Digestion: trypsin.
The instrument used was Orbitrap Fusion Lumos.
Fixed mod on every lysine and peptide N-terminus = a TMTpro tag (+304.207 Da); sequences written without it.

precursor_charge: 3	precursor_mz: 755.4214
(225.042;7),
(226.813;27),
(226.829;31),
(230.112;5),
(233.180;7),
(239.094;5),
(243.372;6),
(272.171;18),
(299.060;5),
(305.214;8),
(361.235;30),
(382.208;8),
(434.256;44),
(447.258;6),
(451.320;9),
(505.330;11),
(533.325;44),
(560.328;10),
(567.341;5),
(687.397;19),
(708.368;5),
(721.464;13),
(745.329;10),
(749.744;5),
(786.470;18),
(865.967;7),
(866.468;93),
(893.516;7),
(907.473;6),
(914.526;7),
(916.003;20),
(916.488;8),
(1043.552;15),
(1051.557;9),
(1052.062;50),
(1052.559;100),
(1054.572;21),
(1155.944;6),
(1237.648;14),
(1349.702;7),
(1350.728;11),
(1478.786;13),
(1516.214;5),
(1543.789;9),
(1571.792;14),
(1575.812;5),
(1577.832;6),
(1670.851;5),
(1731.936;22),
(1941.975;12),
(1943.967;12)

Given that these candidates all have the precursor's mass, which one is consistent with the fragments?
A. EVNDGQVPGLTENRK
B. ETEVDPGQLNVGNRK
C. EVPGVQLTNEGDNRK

The answer is C.

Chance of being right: 99%
Annotation:
305.214: intact tag
361.235: y3++
382.208: int PGVQ
434.256: b1
447.258: y5++
451.320: y1
505.330: a2
533.325: b2
687.397: b4
721.464: y3
749.744: precursor-NH3+++
786.470: b5
866.468: y13++
893.516: y5
907.473: b14++
914.526: b6
916.003: y14++
1237.648: y8
1350.728: y9
1478.786: y10
1543.789: b12
1731.936: y13